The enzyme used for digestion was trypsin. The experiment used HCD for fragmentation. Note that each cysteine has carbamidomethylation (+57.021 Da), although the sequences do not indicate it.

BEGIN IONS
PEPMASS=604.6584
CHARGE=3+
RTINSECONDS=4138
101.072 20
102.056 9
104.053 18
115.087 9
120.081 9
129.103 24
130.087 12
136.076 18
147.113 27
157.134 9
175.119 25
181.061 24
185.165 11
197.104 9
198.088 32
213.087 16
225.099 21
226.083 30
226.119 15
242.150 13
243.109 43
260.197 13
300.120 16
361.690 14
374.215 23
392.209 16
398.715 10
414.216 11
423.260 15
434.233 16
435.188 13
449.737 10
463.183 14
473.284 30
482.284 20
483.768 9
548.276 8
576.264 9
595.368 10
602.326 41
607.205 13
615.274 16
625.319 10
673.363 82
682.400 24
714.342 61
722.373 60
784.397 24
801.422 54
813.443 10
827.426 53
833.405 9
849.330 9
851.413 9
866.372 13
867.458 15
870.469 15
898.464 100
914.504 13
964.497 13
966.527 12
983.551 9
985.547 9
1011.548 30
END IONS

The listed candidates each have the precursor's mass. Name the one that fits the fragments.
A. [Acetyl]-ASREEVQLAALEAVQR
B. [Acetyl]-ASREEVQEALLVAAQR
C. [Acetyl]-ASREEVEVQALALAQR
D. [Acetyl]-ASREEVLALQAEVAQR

Choice D ([Acetyl]-ASREEVLALQAEVAQR). Matched ions (b and y): 5 for A, 4 for B, 4 for C and 15 for D.

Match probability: 99%
Peak annotations: y1 175.119, y3 374.215, y4 473.284, y5 602.326, y6 673.363, y7 801.422, y8 914.504, y9 985.547, b5 615.274, b6 714.342, b7 827.426, b7^2+ 414.216, b8 898.464, b8^2+ 449.737, b9 1011.548, y7-NH3 784.397, y7-H2O^2+ 392.209, a8 870.469, a9 983.551, internal LQ 242.150, Imm-Q 101.072, Imm-E 102.056